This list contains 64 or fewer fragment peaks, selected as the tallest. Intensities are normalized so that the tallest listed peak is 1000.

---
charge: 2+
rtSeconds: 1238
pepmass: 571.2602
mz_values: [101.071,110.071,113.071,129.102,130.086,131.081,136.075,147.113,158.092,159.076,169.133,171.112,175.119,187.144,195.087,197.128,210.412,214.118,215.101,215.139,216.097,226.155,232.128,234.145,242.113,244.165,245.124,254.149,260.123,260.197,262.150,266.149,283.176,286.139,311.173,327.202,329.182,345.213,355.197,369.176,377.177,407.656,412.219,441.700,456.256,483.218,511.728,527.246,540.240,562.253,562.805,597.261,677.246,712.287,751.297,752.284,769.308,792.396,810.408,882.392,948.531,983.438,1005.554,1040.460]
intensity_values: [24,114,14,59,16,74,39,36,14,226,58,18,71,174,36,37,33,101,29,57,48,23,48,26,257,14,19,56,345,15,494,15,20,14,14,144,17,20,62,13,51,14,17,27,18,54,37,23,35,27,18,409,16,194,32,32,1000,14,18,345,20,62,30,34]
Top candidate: TGTLGDGYDSR
Confidence: 0.99
PTMs: none
Error: +1.0 ppm
Precursor neutral mass: 1140.506 Da
Residues the ladder does not order: none
Fragment assignments: y7 769.308, y2 262.150, y5 597.261, y8 882.392, b3 260.123, b3-18 242.113, b2 159.076, y6 712.287, internal TL-28 187.144, a2 131.081, y1 175.119, b4-18 355.197, y9 983.438, internal TL 215.139, y9-18^2 483.218, y3 377.177, a3 232.128, imm Y 136.075, internal TL-18 197.128, y10-18^2 511.728, y4 540.240, y10 1040.460, y7-17 752.284, y7-18 751.297, parent-18^2 562.253, y8^2 441.700, b6-18 527.246, y2-17 245.124, internal LG 171.112, b5-18 412.219, internal GTLG 329.182, y1-17 158.092, internal LGD 286.139

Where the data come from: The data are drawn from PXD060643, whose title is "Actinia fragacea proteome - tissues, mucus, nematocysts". This sample is of Actinia fragacea origin. Sample details: material: nematocysts; extract: SDT buffer protein extract, trypsin digest. Proteins were digested with trypsin. Source instrument: Q Exactive HF.